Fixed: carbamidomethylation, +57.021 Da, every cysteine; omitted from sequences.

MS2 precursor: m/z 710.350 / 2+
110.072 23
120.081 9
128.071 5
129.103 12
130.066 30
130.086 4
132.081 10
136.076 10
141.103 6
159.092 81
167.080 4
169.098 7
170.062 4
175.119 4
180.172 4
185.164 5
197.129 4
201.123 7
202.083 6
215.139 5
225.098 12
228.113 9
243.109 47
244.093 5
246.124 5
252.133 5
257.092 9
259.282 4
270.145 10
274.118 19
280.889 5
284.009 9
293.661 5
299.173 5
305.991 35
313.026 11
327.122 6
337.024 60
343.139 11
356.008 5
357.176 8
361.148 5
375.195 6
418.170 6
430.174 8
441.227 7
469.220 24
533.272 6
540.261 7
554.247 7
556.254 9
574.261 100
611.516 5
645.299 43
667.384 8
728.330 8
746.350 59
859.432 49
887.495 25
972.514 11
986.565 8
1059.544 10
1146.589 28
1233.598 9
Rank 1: WSSSLLTAPSFHS [99%]
Calculated monoisotopic mass: 1418.6830 Da; Explained intensity: 64%; Backbone bonds with an ion: 9 of 12; Protein match: Protein FAM90A1 (FAM90A1, Q86YD7); Position in protein: 404-416; Organism: Homo sapiens; Precursor neutral mass: 1418.685 Da; Order not fixed by the main ion series: P9-F11, H12-S13
Annotated peaks: 110.072 is imm(H), 120.081 is imm(F), 141.103 is int AP-CO, 159.092 is imm(W), 169.098 is int AP, 197.129 is int LT-H2O, 201.123 is int SL, 215.139 is int LT, 225.098 is y_2-H2O, 243.109 is y_2, 246.124 is a_2, 252.133 is int TAP-H2O, 270.145 is int TAP, 274.118 is b_2, 343.139 is b_3-H2O, 357.176 is int TAPS, 361.148 is b_3, 430.174 is b_4-H2O, 469.220 is int PSFH, 556.254 is y_5-H2O, 574.261 is y_5, 645.299 is y_6, 728.330 is y_7-H2O, 746.350 is y_7, 859.432 is y_8, 972.514 is y_9, 1059.544 is y_10, 1146.589 is y_11, 1233.598 is y_12

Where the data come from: The sample was obtained from Homo sapiens. Method used for fragmentation: HCD.